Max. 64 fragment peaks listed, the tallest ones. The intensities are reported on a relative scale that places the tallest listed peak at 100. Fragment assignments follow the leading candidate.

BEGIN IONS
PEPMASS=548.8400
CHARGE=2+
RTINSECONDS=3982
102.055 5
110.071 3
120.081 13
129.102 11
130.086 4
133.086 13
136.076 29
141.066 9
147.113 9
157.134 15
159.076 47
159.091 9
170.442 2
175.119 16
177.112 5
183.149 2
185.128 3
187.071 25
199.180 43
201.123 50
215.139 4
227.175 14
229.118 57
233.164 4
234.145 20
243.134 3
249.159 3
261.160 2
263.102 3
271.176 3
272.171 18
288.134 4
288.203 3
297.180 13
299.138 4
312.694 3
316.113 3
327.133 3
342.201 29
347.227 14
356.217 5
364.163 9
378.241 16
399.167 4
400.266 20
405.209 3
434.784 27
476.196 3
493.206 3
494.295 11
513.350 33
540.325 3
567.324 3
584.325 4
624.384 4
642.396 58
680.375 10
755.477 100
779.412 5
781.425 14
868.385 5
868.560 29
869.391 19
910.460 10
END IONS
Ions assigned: 175.119 y1 +R; 272.171 y2 +P; 400.266 y3 +K; 513.350 y4 +L; 642.396 y5 +E; 755.477 y6 +L; 378.241 y6(2+); 868.560 y7 +I; 434.784 y7(2+); 229.118 b2 +N[Deamidated]L; 342.201 b3 +I; 584.325 b5 +LE; 624.384 y5-H2O; 312.694 y5-H2O(2+); 201.123 a2; 540.325 prec-NH3(2+); 199.180 internal-LI-CO; 215.139 internal-LE-CO; 227.175 internal-LI; 243.134 internal-LE; 356.217 internal-ILE; 102.055 imm E
Peptide call: N[Deamidated]LILELKPR
ID confidence: 98%
Modified residues: deamidation on N1
Molecular formula: C50H89N13O14
Calculated mass: 1095.6652 Da
Precursor mass error: +0.2 ppm
Backbone bonds with an ion: 7 of 8
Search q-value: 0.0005
Source protein: Unconventional myosin-Va (Myo5a, Q99104)
Location: 1488-1496
Taxon: Mus musculus
Precursor neutral mass: 1095.665 Da

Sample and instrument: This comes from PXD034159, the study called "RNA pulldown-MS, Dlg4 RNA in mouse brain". The sample comes from Mus musculus. Adult mouse brain lysate incubated with 5'-biotin RNA probes (A or m6A) on streptavidin-agarose, washed, eluted with free biotin; LC-MS/MS on Q Exactive HF, some runs by MudPIT. Sample conditions: material: brain lysate; extract: RNA pulldown eluate (biotin elution). Peptides were generated by digestion with trypsin. MS used: Q Exactive HF.